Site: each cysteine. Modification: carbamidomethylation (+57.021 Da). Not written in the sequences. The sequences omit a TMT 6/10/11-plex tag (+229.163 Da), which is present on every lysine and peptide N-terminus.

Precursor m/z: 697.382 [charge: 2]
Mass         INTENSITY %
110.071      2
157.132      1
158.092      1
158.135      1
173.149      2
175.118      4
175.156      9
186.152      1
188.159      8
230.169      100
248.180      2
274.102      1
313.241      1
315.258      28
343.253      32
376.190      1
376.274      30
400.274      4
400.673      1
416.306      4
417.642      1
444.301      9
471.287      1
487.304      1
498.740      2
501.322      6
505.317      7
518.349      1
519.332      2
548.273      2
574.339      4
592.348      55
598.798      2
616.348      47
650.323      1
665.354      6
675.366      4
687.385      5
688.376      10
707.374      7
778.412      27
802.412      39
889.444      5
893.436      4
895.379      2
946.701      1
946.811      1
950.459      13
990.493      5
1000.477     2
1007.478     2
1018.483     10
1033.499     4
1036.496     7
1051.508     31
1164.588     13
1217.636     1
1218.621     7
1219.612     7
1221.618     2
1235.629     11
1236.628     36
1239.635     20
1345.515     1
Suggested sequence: LTGDADSEK [99%]
PTMs: only the fixed ones; Explained intensity: 74%; Bond coverage: 8 of 8; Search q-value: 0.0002; Organism: Chlamydomonas reinhardtii; Neutral mass: 1392.749 Da; Residues the ladder does not order: none
Identified fragments:
  230.169 whole tag
  592.348 y3
  616.348 b4
  802.412 b6
  343.253 b1
  1051.508 y8
  376.274 y1
  315.258 a1
  778.412 y5
  950.459 y7
  688.376 p-H2O(2+)
  1018.483 b8
  444.301 b2
  505.317 y2
  707.374 y4
  501.322 b3
  990.493 a8
  687.385 b5
  889.444 b7
  893.436 y6
  574.339 y3-H2O
  1033.499 y8-H2O
  416.306 a2
  1000.477 b8-H2O
  487.304 y2-H2O
  274.102 TGD internal

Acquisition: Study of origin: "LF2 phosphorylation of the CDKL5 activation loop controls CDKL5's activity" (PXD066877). The specimen is from Chlamydomonas reinhardtii. Digest: trypsin. Dissociation method: HCD.